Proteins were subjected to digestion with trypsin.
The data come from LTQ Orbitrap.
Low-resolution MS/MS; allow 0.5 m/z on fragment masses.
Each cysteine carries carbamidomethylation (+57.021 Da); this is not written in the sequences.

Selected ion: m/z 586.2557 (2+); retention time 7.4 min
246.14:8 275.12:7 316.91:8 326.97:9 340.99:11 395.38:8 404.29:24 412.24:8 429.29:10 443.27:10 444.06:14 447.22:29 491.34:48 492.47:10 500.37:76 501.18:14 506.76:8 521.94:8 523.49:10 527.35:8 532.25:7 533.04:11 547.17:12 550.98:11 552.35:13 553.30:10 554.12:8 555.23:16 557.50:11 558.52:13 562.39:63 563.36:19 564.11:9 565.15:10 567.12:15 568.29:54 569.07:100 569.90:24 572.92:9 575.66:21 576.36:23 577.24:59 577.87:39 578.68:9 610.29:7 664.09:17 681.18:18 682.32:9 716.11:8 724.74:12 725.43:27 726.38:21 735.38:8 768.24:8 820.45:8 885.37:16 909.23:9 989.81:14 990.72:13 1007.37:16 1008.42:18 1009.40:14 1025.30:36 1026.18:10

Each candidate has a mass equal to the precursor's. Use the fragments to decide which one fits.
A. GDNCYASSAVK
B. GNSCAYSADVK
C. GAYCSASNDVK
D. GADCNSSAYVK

Answer: A
Matched b and y ions: 15 for A, 5 for B, 7 for C and 7 for D.

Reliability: confident
Assignments: 500.37: y9^2+, 562.39: y6, 577.24: precursor-H2O^2+, 491.34: y5, 1025.30: b10, 447.22: b4, 725.43: y7, 404.29: y4, 563.36: y6 isotope, 681.18: b6, 1008.42: b10-NH3, 885.37: y8, 1007.37: b10-H2O, 1009.40: b10-NH3 isotope, 492.47: y5 isotope, 1026.18: b10 isotope, 443.27: y8^2+, 682.32: b6 isotope, 246.14: y2 or y5^2+, 768.24: b7, 610.29: b5